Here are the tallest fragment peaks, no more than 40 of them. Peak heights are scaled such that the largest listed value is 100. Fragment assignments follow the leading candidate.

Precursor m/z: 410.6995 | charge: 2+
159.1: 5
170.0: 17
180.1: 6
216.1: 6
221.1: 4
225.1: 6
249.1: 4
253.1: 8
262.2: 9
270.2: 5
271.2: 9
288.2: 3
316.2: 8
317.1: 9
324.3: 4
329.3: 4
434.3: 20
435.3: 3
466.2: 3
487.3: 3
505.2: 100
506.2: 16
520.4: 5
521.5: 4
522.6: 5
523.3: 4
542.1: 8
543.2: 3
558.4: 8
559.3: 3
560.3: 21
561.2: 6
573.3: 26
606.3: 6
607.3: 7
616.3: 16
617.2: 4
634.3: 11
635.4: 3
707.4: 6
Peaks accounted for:
| m/z | ion |
|---|---|
| 262.2 | y2 +SR |
| 434.3 | y4 +AT |
| 505.2 | y5 +A |
| 253.1 | y5(2+) |
| 634.3 | y6 +E |
| 316.2 | b2 +WE |
| 487.3 | y5-H2O |
| 616.3 | y6-H2O |
| 288.2 | a2 |
| 435.3 | y4 iso1 |
| 506.2 | y5 iso1 |
| 635.4 | y6 iso1 |
Interpretation: WEAATSR
Posterior probability: 95%
Mods: none
Theoretical neutral mass: 819.3875 Da
Matched intensity: 50%
Bonds covered: 4 of 6
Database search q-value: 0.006

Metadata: The study tests whether the histone-fold protein Bd0055 is an abundant chromatin component in the predatory bacterium Bdellovibrio bacteriovorus. Label-free proteomics was done on whole cell extracts of attack-phase cells and on sucrose-gradient fractions (soluble top fraction versus nucleoid fraction) to measure protein abundance and nucleoid enrichment. This deposit holds whole cell extract runs and top-fraction runs, each in duplicate. Sample details: organism: Bdellovibrio bacteriovorus; material: cells; extract: sucrose gradient top fraction (soluble cytosolic proteins); method: LTQ Orbitrap Velos, CID, 120 min stepped gradient. The proteins underwent trypsin digestion. Fragmented using CID. Fragment masses are of low resolution, good to about 0.5 m/z.